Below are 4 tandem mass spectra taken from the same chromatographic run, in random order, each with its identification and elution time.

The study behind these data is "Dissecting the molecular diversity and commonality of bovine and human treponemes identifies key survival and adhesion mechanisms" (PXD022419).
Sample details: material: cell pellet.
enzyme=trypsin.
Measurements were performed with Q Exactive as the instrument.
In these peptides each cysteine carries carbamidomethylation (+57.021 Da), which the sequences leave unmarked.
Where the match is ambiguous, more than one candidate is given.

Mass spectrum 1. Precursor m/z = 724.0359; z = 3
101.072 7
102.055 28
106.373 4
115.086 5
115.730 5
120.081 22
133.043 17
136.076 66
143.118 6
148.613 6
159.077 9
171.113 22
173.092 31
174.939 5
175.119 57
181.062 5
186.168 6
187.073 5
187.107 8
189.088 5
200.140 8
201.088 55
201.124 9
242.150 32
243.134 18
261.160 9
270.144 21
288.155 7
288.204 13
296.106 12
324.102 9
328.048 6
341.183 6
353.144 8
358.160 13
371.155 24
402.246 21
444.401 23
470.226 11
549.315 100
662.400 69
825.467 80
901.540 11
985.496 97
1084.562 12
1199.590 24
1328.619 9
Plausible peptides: {"AESTVIGALEDVCYLFNIR": "99%"}
Matched peaks:
y1 175.119
y2 288.204
y3 402.246
y4 549.315
y5 662.400
y6 825.467
y7 985.496
y8 1084.562
y9 1199.590
y10 1328.619
b2 201.088
b4-18 371.155
b5-18 470.226
a2 173.092
int IG-28 143.118
int IG 171.113
int ST 189.088
int TV 201.124
int IGA 242.150
int LE 243.134
int LF 261.160
int STV-18 270.144
int STV 288.155
int CY-28 296.106
int CY 324.102
int LED 358.160
Imm-E 102.055
Imm-F 120.081
Imm-C(cam) 133.043
Imm-Y 136.076
Recorded at 92.9 min

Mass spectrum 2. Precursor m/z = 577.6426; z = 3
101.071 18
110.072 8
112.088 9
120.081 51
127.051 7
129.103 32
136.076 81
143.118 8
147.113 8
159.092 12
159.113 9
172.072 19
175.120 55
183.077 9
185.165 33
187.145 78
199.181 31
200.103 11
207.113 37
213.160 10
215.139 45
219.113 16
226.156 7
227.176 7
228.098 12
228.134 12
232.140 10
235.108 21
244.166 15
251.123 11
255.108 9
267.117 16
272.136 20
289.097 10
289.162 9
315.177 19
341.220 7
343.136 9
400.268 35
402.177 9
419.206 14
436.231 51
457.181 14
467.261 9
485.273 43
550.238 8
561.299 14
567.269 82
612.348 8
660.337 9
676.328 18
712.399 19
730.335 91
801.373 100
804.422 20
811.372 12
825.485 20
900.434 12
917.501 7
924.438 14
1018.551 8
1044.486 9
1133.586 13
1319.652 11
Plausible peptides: {"VLAQWDTIKDTVEGR": "99%"}
Matched peaks:
y1 175.120
y2 232.140
y5 561.299
y6 676.328
y7 804.422
y8 917.501
y9 1018.551
y10 1133.586
y11 1319.652
y11(2+) 660.337
b2 213.160
a2 185.165
Imm-Q 101.071
Imm-R-17 112.088
Imm-W 159.092
Probably co-isolated: NGGNLGATGSVAYMFNR/3 at m/z 576.94, with b2 172.072, y2 289.162, b4 343.136, y3 436.231, y4 567.269, y5 730.335, y6 801.373, y7 900.434
Recorded at 52.9 min

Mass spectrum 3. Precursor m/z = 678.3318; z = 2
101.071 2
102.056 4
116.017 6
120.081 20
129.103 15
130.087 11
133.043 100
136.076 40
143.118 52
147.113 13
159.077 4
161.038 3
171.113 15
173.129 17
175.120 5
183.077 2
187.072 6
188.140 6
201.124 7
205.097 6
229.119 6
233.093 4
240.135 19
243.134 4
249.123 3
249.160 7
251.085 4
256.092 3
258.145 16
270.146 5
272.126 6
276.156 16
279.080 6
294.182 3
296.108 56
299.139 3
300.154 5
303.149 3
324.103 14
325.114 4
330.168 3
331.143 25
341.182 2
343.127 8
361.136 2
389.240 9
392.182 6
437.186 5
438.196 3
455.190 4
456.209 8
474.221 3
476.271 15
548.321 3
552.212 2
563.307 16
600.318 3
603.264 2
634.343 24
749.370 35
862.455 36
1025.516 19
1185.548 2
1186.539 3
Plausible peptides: {"GLCYLDASSLEK": "99%"}
Matched peaks:
y1 147.113
y2 276.156
y3 389.240
y4 476.271
y5 563.307
y6 634.343
y7 749.370
y8 862.455
y9 1025.516
y10 1185.548
b2 171.113
b3 331.143
y1-18 129.103
y1-17 130.087
y2-18 258.145
a2 143.118
a3 303.149
int AS 159.077
int SL-28 173.129
int DA 187.072
int SL 201.124
int LD 229.119
int LE 243.134
int CY-28 296.108
int LDA 300.154
int CY 324.103
int SLE 330.168
int DASS 361.136
int YLD 392.182
int LCY 437.186
int CYLD 552.212
Imm-E 102.056
Imm-C(cam) 133.043
Imm-Y 136.076
Recorded at 50.2 min

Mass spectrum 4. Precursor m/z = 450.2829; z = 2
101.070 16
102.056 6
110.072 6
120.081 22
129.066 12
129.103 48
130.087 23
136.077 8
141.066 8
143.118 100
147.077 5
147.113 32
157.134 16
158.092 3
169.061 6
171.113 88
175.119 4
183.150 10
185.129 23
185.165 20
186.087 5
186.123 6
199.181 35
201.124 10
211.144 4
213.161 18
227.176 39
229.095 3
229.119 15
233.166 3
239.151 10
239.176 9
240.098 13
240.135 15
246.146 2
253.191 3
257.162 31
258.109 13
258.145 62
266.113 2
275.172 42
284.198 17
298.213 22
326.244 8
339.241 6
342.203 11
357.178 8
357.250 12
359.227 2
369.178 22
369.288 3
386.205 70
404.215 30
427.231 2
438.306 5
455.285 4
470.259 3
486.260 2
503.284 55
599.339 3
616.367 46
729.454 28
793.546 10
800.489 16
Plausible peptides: {"VALLVEQK": "99%"}
Matched peaks:
y1 147.113
y2 275.172
y3 404.215
y4 503.284
y5 616.367
y6 729.454
y7 800.489
b2 171.113
b3 284.198
y1-18 129.103
y1-17 130.087
y2-18 257.162
y2-17 258.145
y3-18 386.205
y4-17 486.260
y5-17 599.339
a2 143.118
int AL-28 157.134
int AL 185.129
int LV-28 185.165
int LL-28 199.181
int VE-28 201.124
int LV 213.161
int LL 227.176
int VE 229.119
int EQ-18 240.098
int EQ 258.109
int ALL 298.213
int LLV 326.244
int LVE 342.203
int VEQ 357.178
int LLVE 455.285
int LVEQ 470.259
Imm-Q 101.070
Imm-E 102.056
Recorded at 35.1 min